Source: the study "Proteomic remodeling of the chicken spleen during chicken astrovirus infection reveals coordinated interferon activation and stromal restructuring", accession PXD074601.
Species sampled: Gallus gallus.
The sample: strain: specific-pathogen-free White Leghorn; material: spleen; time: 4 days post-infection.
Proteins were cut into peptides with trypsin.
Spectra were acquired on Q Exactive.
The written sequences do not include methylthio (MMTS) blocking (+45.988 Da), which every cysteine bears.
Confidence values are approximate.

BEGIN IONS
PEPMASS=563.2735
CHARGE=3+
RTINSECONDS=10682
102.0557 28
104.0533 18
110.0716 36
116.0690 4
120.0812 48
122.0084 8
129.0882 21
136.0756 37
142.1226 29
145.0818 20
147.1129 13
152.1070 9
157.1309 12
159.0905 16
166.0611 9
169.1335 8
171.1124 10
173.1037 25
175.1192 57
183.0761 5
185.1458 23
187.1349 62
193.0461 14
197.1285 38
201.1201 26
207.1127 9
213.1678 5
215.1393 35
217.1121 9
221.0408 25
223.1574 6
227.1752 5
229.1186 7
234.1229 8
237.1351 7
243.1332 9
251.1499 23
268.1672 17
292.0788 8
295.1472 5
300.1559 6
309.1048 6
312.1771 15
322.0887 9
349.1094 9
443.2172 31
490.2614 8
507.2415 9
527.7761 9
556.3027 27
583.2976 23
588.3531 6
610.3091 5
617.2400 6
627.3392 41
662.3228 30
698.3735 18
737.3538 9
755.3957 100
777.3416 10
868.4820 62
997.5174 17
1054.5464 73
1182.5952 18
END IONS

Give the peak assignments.
mz,ion
102.0557,imm(E)
104.0533,imm(M)
110.0716,imm(H)
171.1124,LG internal
175.1192,y1
193.0461,AC-CO internal
197.1285,b2-H2O
215.1393,b2
221.0408,AC internal
243.1332,EL internal
268.1672,b3-H2O
292.0788,ACA internal
295.1472,y2-NH3
300.1559,GEL internal
312.1771,y2
322.0887,TAC internal
443.2172,y3
490.2614,y9-H2O^2
527.7761,y10^2
556.3027,y4
583.2976,y11-NH3^2
610.3091,y5-NH3
617.2400,b6-NH3
627.3392,y5
698.3735,y6
755.3957,y7
868.4820,y8
997.5174,y9
1054.5464,y10
1182.5952,y11

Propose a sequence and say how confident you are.
#1 ITACAQGELGAALMHR, 0.99

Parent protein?
Gamma-interferon-inducible lysosomal thiol reductase (IFI30, A0A8V1AG08), residues 330 to 345; number of other genes with the same peptide: 1.

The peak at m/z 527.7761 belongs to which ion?
For m/z 527.7761, the assignment is y10^2: the last 10 residues (GELGAALMHR), charge 2+.